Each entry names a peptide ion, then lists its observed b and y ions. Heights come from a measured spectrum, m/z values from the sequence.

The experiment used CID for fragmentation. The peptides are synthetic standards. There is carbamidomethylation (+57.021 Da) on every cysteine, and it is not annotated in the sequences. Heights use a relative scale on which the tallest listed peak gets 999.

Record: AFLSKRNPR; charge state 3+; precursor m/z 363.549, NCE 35
136.589; 1 <y2++>
175.119; 3 <y1>
193.611; 1 <y3++>
219.113; 96 <b2>
271.662; 7 <y4++>
272.172; 9 <y2>
332.197; 9 <b3>
352.216; 25 <b6++>
379.225; 211 <y6++>
386.215; 5 <y3>
409.238; 4 <b7++>
419.229; 4 <b4>
435.767; 999 <y7++>
509.301; 210 <y8++>
542.316; 1 <y4>
547.324; 1 <b5>
703.425; 1 <b6>
757.443; 1 <y6>
817.468; 1 <b7>

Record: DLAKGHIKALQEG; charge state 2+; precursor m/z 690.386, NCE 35
205.082; 7 <y2>
229.118; 81 <b2>
300.155; 64 <b3>
323.182; 21 <y6++>
333.140; 79 <y3>
368.211; 8 <b7++>
428.250; 49 <b4>
432.259; 30 <b8++>
446.225; 63 <y4>
448.253; 28 <y8++>
467.777; 99 <b9++>
476.764; 62 <y9++>
485.272; 74 <b5>
517.262; 83 <y5>
524.319; 97 <b10++>
540.812; 272 <y10++>
576.330; 341 <y11++>
588.348; 479 <b11++>
622.331; 250 <b6>
632.872; 618 <y12++>
645.357; 453 <y6>
652.870; 999 <b12++>
735.415; 486 <b7>
758.441; 231 <y7>
863.510; 275 <b8>
895.500; 189 <y8>
934.547; 180 <b9>
952.521; 650 <y9>
1047.631; 457 <b10>
1080.616; 89 <y10>
1151.653; 40 <y11>
1175.690; 76 <b11>

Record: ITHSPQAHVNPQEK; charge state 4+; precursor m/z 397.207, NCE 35
147.113; 71 <y1>
176.603; 11 <b3++>
215.139; 39 <b2>
220.119; 44 <b4++>
251.137; 497 <y4++>
268.645; 15 <b5++>
276.155; 78 <y2>
284.484; 1 <y7+++>
291.484; 74 <b8+++>
308.158; 85 <y5++>
308.163; 85 <y8+++>
324.507; 45 <b9+++>
332.674; 58 <b6++>
350.849; 24 <y9+++>
352.198; 109 <b3>
357.693; 164 <y6++>
362.521; 870 <b10+++>
368.193; 27 <b7++>
383.200; 411 <y10+++>
404.214; 20 <y3>
412.211; 165 <y11+++>
426.222; 44 <y7++>
436.722; 622 <b8++>
437.558; 100 <b12+++>
439.230; 71 <b4>
457.897; 490 <y12+++>
461.741; 270 <y8++>
480.572; 257 <b13+++>
486.257; 999 <b9++>
501.267; 536 <y4>
525.770; 119 <y9++>
536.283; 8 <b5>
543.278; 708 <b10++>
574.296; 410 <y10++>
591.804; 46 <b11++>
615.310; 148 <y5>
617.812; 643 <y11++>
655.834; 132 <b12++>
664.341; 52 <b6>
686.342; 3 <y12++>
714.378; 61 <y6>
720.355; 1 <b13++>
735.378; 25 <b7>
851.437; 4 <y7>
872.437; 7 <b8>
922.474; 3 <y8>

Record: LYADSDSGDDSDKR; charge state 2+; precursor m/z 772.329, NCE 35
277.155; 162 <b2>
303.214; 720 <y2>
348.192; 68 <b3>
396.678; 9 <y7++>
418.241; 26 <y3>
440.194; 105 <y8++>
463.219; 146 <b4>
497.707; 14 <y9++>
505.273; 255 <y4>
541.223; 362 <y10++>
550.251; 75 <b5>
598.737; 270 <y11++>
620.300; 390 <y5>
634.255; 999 <y12++>
665.278; 284 <b6>
685.273; 1 <b13++>
715.787; 544 <y13++>
735.327; 104 <y6>
752.310; 47 <b7>
792.348; 287 <y7>
809.331; 19 <b8>
879.380; 892 <y8>
924.358; 180 <b9>
994.407; 317 <y9>
1039.385; 178 <b10>
1081.439; 616 <y10>
1126.417; 17 <b11>
1196.466; 292 <y11>
1241.444; 514 <b12>
1267.503; 434 <y12>
1369.539; 54 <b13>
1430.567; 10 <y13>

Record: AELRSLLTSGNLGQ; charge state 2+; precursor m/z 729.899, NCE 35
204.098; 4 <y2>
314.171; 9 <b3>
317.182; 82 <y3>
392.240; 1 <b7++>
431.225; 29 <y4>
470.272; 120 <b4>
486.280; 5 <b9++>
488.246; 136 <y5>
514.790; 6 <b10++>
557.304; 75 <b5>
571.812; 108 <b11++>
573.317; 6 <y11++>
575.278; 374 <y6>
628.354; 560 <b12++>
629.859; 187 <y12++>
656.865; 197 <b13++>
670.388; 331 <b6>
676.326; 728 <y7>
694.381; 20 <y13++>
783.472; 999 <b7>
789.410; 252 <y8>
884.520; 660 <b8>
902.494; 40 <y9>
971.552; 349 <b9>
989.526; 76 <y10>
1028.573; 93 <b10>
1142.616; 238 <b11>
1145.627; 33 <y11>
1255.700; 489 <b12>
1258.711; 16 <y12>
1312.722; 282 <b13>
1387.754; 1 <y13>

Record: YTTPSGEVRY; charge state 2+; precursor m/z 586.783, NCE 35
182.081; 10 <y1>
265.118; 99 <b2>
312.161; 1 <y5++>
338.182; 54 <y2>
355.677; 23 <y6++>
366.166; 34 <b3>
404.203; 191 <y7++>
437.251; 109 <y3>
454.727; 535 <y8++>
463.219; 16 <b4>
496.246; 98 <b9++>
505.251; 19 <y9++>
550.251; 16 <b5>
566.293; 20 <y4>
607.272; 3 <b6>
623.315; 71 <y5>
710.347; 63 <y6>
736.315; 17 <b7>
807.400; 999 <y7>
835.383; 18 <b8>
908.447; 355 <y8>
991.484; 21 <b9>
1009.495; 21 <y9>

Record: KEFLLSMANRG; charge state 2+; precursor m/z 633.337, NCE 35
232.140; 16 <y2>
258.145; 176 <b2>
316.194; 3 <b5++>
318.150; 3 <y6++>
346.183; 95 <y3>
405.213; 119 <b3>
417.220; 264 <y4>
425.231; 1 <b7++>
431.234; 6 <y8++>
518.297; 221 <b4>
548.261; 363 <y5>
569.290; 24 <y10++>
595.821; 501 <b10++>
635.293; 2 <y6>
718.413; 109 <b6>
748.377; 999 <y7>
849.454; 101 <b7>
861.461; 468 <y8>
920.491; 64 <b8>
1008.530; 858 <y9>
1034.534; 14 <b9>
1137.572; 615 <y10>

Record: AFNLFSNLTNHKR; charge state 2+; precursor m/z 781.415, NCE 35
219.113; 7 <b2>
303.214; 94 <y2>
333.156; 274 <b3>
440.273; 335 <y3>
446.240; 217 <b4>
485.265; 168 <y8++>
554.316; 282 <y4>
558.799; 110 <y9++>
593.308; 198 <b5>
615.341; 389 <y10++>
630.312; 53 <b11++>
655.363; 560 <y5>
672.363; 571 <y11++>
680.340; 155 <b6>
694.359; 209 <b12++>
745.897; 367 <y12++>
768.448; 741 <y6>
794.383; 85 <b7>
882.490; 414 <y7>
907.467; 165 <b8>
969.522; 999 <y8>
1008.515; 89 <b9>
1116.591; 746 <y9>
1122.558; 49 <b10>
1229.675; 191 <y10>
1259.617; 124 <b11>
1343.718; 103 <y11>
1387.712; 446 <b12>

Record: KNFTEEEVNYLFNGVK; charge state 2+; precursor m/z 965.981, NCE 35
303.203; 58 <y3>
390.214; 92 <b3>
417.246; 188 <y4>
489.232; 72 <b8++>
491.261; 42 <b4>
527.290; 20 <y9++>
546.254; 29 <b9++>
564.314; 468 <y5>
620.304; 210 <b5>
627.786; 32 <b10++>
656.333; 64 <y11++>
677.398; 463 <y6>
684.328; 40 <b11++>
749.346; 259 <b6>
771.378; 33 <y13++>
814.883; 67 <b13++>
840.461; 462 <y7>
843.394; 318 <b14++>
878.389; 377 <b7>
892.928; 135 <b15++>
901.933; 631 <y15++>
954.504; 999 <y8>
977.457; 222 <b8>
1053.573; 703 <y9>
1091.500; 236 <b9>
1182.615; 805 <y10>
1254.564; 343 <b10>
1311.658; 941 <y11>
1367.648; 459 <b11>
1440.701; 500 <y12>
1514.716; 239 <b12>
1541.748; 594 <y13>
1628.759; 127 <b13>
1685.781; 53 <b14>
1688.817; 484 <y14>
1784.849; 242 <b15>
1802.859; 370 <y15>

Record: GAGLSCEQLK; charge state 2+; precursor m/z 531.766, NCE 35
186.087; 51 <b3>
260.197; 37 <y2>
299.171; 177 <b4>
339.168; 1 <y5++>
382.684; 40 <y6++>
386.203; 73 <b5>
388.255; 48 <y3>
439.226; 66 <y7++>
467.737; 319 <y8++>
503.255; 19 <y9++>
517.298; 59 <y4>
546.234; 13 <b6>
675.277; 30 <b7>
677.329; 224 <y5>
764.361; 999 <y6>
803.335; 44 <b8>
877.445; 43 <y7>
916.419; 152 <b9>
934.466; 96 <y8>

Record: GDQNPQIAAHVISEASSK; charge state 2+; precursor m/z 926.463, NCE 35
301.114; 16 <b3>
321.177; 50 <y3>
392.214; 65 <y4>
415.157; 73 <b4>
479.254; 2 <y9++>
512.210; 6 <b5>
521.257; 37 <y5>
550.291; 3 <y11++>
566.281; 5 <b11++>
606.833; 24 <y12++>
608.289; 284 <y6>
640.269; 43 <b6>
666.339; 12 <b13++>
670.862; 10 <y13++>
719.388; 922 <y14++>
721.373; 229 <y7>
730.860; 10 <b14++>
753.353; 244 <b7>
766.379; 27 <b15++>
776.410; 247 <y15++>
809.895; 10 <b16++>
820.441; 215 <y8>
824.390; 136 <b8>
840.439; 471 <y16++>
895.427; 225 <b9>
897.953; 29 <y17++>
957.500; 416 <y9>
1028.537; 450 <y10>
1032.486; 103 <b10>
1099.574; 999 <y11>
1131.554; 230 <b11>
1212.658; 304 <y12>
1244.638; 321 <b12>
1331.670; 33 <b13>
1340.717; 53 <y13>
1437.770; 589 <y14>
1460.713; 146 <b14>
1531.750; 96 <b15>
1551.812; 37 <y15>
1618.782; 47 <b16>
1705.814; 13 <b17>

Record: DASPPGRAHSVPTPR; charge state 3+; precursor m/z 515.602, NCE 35
175.119; 85 <y1>
187.071; 129 <b2>
187.113; 129 <y3++>
272.172; 43 <y2>
274.103; 72 <b3>
285.174; 27 <y5++>
341.169; 25 <b7++>
371.156; 60 <b4>
373.219; 47 <y3>
376.688; 52 <b8++>
397.219; 59 <y7++>
432.738; 48 <y8++>
445.217; 175 <b9++>
468.209; 115 <b5>
470.272; 296 <y4>
488.733; 440 <b10++>
510.789; 6 <y9++>
525.230; 36 <b6>
538.268; 138 <b11++>
539.299; 86 <y10++>
569.341; 36 <y5>
586.794; 118 <b12++>
587.826; 430 <y11++>
636.352; 999 <y12++>
637.318; 180 <b13++>
656.373; 259 <y6>
679.868; 952 <y13++>
681.331; 235 <b7>
685.844; 224 <b14++>
715.387; 221 <y14++>
752.369; 9 <b8>
793.432; 65 <y7>
864.469; 7 <y8>
889.427; 230 <b9>
1020.570; 2 <y9>
1075.528; 9 <b11>
1077.591; 3 <y10>
1172.581; 2 <b12>
1271.697; 7 <y12>